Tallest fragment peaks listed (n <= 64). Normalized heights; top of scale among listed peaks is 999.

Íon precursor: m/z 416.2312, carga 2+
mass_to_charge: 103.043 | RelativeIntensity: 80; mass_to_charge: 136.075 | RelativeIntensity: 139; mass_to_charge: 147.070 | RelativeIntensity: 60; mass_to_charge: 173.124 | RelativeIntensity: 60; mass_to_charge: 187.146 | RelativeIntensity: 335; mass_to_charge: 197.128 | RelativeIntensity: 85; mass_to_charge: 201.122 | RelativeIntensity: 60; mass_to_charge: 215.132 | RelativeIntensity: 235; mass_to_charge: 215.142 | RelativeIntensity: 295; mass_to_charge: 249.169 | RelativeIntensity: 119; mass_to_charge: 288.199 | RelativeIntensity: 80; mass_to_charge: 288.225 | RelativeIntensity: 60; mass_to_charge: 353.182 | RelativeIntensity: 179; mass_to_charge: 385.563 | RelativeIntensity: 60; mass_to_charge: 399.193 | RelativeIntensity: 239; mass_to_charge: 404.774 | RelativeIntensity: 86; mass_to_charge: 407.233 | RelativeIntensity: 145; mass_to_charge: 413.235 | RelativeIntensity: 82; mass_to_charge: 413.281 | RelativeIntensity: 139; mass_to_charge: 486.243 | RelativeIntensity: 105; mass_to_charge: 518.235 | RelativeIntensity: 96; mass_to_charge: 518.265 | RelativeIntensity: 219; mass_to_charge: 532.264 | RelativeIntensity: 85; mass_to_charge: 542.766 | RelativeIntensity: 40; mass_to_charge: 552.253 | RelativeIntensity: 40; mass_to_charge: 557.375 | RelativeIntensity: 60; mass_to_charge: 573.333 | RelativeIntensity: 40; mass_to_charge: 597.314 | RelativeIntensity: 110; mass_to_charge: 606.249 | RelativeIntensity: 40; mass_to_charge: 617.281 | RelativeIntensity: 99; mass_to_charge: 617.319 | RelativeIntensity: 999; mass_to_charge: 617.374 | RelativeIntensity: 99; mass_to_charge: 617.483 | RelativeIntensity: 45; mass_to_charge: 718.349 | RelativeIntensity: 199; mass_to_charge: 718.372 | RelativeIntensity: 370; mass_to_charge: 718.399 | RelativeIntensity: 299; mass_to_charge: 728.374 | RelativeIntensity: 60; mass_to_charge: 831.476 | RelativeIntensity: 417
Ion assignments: 288.199 y(2) +LR, 518.265 y(4) +DD, 617.319 y(5) +V, 718.372 y(6) +T, 215.142 b(2) +IT, 197.128 b(2)-18, 187.146 a(2), 407.233 precursor-18^2+, 201.122 int. TV
Possible peptides:
1) ITVDDLR (highly likely, 90%)
Modified residues: none | Error: -2.3 ppm | Matched intensity: 43% | Bond coverage: 4 of 6 | Precursor neutral mass: 830.448 Da | Residues the ladder does not order: L6-R7

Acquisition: Biological source: Opisthorchis viverrini. Vesicles from adult fluke culture medium purified by ultracentrifugation and an iodixanol gradient; trypsin shaving, sonication cargo release, Triton/SDS membrane solubilisation; in-gel digestion (5 slices); Eksigent nanoLC C18, TripleTOF 6600, positive mode, information-dependent acquisition. Protease: trypsin. Measured on TripleTOF 6600.